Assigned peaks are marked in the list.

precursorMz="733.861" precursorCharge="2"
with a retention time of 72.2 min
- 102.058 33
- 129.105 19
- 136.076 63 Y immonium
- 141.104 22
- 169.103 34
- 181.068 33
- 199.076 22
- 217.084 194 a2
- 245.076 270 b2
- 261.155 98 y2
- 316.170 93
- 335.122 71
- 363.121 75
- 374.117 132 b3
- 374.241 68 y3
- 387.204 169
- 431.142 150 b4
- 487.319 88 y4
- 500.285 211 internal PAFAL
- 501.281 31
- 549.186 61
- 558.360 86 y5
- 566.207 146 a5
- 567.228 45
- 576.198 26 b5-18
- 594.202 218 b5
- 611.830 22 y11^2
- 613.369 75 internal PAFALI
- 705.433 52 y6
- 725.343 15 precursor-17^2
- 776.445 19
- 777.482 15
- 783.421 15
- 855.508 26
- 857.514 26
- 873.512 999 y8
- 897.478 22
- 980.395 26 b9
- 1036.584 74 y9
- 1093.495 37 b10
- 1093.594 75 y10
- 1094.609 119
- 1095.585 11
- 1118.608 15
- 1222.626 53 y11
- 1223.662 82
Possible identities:
#1 DEEGYPAFALINK [confident, 99%]
Modified residues: none; Calculated mass: 1465.7089 Da; Share of listed intensity explained: 75%; Cleavages seen: 9 of 12; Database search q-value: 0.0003

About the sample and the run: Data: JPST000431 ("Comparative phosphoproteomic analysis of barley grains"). Recorded for this sample: organism: Hordeum vulgare; material: seed embryo; extract: phosphopeptide enrichment (HAMMOC). Protease: trypsin. The mass spectrometer used for acquisition was TripleTOF 5600.